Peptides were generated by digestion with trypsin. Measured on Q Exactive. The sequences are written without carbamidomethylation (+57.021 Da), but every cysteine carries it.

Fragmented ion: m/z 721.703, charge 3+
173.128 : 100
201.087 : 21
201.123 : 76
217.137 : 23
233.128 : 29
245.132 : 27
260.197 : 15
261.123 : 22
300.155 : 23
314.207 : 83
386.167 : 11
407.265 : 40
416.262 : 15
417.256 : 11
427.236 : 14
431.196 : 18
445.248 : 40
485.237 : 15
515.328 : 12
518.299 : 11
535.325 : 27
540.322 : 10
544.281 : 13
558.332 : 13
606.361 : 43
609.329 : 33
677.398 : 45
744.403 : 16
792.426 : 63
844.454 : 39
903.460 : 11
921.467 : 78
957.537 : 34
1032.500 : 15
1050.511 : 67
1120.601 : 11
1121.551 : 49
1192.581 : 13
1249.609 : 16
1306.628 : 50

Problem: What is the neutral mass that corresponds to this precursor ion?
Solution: It is 2162.087 Da, since (m/z − 1.00728) × 3 gives that value.

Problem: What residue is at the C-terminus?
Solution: Lysine (K).

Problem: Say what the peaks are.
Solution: 260.20 y2, 407.27 y3, 535.33 y4, 606.36 y5, 677.40 y6, 792.43 y7, 921.47 y8, 1050.51 y9, 1121.55 y10, 1192.58 y11, 1249.61 y12, 1306.63 y13, 201.12 b2, 314.21 b3, 445.25 b4, 558.33 b5, 744.40 b7, 518.30 y4-NH3, 903.46 y8-H2O, 1032.50 y9-H2O, 427.24 b4-H2O, 540.32 b5-H2O, 173.13 a2, 417.26 a4, 201.09 int. AE, 217.14 int. IM-CO, 245.13 int. IM, 300.16 int. IGE, 386.17 int. DAAQ, 431.20 int. MIGE

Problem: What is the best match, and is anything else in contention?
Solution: SIIMIGEIGGAAEEDAAQFLK
P(correct): 99%